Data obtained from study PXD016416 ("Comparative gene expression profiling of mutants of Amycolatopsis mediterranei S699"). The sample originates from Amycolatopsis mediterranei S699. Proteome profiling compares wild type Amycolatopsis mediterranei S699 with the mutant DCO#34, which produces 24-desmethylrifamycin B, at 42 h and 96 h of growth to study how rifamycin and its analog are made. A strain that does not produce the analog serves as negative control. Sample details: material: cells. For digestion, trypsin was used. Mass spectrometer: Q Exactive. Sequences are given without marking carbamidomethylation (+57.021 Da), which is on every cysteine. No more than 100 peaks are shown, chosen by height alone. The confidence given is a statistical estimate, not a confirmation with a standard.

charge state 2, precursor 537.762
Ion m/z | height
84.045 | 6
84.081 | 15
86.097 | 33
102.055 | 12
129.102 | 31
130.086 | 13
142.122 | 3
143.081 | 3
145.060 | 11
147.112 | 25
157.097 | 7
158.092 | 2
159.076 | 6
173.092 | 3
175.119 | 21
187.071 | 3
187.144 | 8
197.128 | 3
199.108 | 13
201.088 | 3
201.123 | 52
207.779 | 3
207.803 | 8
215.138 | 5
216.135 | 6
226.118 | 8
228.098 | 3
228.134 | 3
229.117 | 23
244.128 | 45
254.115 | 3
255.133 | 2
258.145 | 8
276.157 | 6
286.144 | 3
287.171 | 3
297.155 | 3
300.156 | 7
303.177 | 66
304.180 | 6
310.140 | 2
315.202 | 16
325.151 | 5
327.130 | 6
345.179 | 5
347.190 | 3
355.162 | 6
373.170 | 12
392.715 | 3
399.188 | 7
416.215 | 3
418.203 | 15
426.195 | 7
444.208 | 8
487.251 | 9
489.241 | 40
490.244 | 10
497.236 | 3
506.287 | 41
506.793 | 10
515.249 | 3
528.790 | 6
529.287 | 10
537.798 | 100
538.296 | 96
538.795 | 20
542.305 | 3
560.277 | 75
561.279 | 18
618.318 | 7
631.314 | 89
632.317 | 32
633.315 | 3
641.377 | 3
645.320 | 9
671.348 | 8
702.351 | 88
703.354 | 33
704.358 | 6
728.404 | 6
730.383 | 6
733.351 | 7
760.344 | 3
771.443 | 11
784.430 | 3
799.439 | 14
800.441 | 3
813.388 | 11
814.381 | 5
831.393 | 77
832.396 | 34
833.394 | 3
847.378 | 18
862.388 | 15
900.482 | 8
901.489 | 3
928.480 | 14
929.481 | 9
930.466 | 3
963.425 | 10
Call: SGVEAAAADGAR
Est. probability: 99%
Modifications: none | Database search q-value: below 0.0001 | Protein match: Nitrilase/cyanide hydratase and apolipoprotein N-acyltransferase (RAM_11460, A0A9R0NUB7) | Measured neutral mass: 1073.509 Da | Stretches of unproven order: S1-G2, G10-A11
Peaks accounted for: imm(E-H2O) at 84.045, imm(E) at 102.055, internal-GV-CO at 129.102, internal-AA at 143.081, b2 at 145.060, internal-GV at 157.097, y1-NH3 at 158.092, internal-AD-CO at 159.076, internal-EA-CO at 173.092, y1 at 175.119, internal-AD at 187.071, internal-EA at 201.088, a3 at 216.135, b3-H2O at 226.118, b3 at 244.128, internal-VEA at 300.156, y3 at 303.177, y3 M+1 at 304.180, a4 at 345.179, b4-H2O at 355.162, b4 at 373.170, a5 at 416.215, y4 at 418.203, b5-H2O at 426.195, b5 at 444.208, y5 at 489.241, y5 M+1 at 490.244, b6-H2O at 497.236, b6 at 515.249, y6 at 560.277, y6 M+1 at 561.279, y7 at 631.314, y7 M+1 at 632.317, y7 M+2 at 633.315, y8 at 702.351, y8 M+1 at 703.354, y8 M+2 at 704.358, y9-H2O at 813.388, y9 at 831.393, y9 M+1 at 832.396, y9 M+2 at 833.394, y10 at 930.466
Probable second peptide in the scan: DLSDGTGDPAK, 2+, precursor 538.25. Ions: y1 at 147.112, b2 at 229.117, y3 at 315.202, y5 at 487.251, y7 at 645.320, y8 at 760.344, y9 at 847.378